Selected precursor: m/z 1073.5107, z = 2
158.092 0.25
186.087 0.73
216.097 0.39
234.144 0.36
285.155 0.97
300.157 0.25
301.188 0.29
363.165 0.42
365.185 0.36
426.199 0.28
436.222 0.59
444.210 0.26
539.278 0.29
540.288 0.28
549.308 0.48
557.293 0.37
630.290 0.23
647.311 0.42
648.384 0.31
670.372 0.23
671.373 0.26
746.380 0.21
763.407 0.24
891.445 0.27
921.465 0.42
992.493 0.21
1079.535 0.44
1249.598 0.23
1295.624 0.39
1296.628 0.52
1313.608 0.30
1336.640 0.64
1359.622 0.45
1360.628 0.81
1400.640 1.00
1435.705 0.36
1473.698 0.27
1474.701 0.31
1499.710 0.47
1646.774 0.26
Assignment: NAVSQFVSSM[Oxidation]SASADVLAMSK [almost certain, 99%]
Mods: oxidation on M10
Formula: C89H148N24O33S2
Intensity explained: 64%
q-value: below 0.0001
Species: Rattus norvegicus
Order taken from the database: N1-A2, S4-Q5, S9-M10, S13-A14, S20-K21
Identified fragments: 158.092 -> a2, 186.087 -> b2, 216.097 -> internal-SQ, 234.144 -> y2, 285.155 -> b3, 363.165 -> internal-SQF, 365.185 -> y3, 436.222 -> y4, 549.308 -> y5, 630.290 -> b6-17, 647.311 -> b6, 648.384 -> y6, 746.380 -> b7, 763.407 -> y7, 921.465 -> y9, 992.493 -> y10, 1079.535 -> y11, 1313.608 -> y13, 1336.640 -> y14-64, 1400.640 -> y14, 1435.705 -> y15-64, 1499.710 -> y15, 1646.774 -> y16

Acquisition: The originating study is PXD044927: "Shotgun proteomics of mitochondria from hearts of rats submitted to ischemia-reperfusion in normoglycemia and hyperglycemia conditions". Organism(s): Rattus norvegicus. The sample: material: cardiac mitochondria; treatment: ex vivo ischemia-reperfusion; medium: hyperglycemic Krebs-Henseleit buffer. Digestion was done with trypsin. Instrument: Q Exactive HF.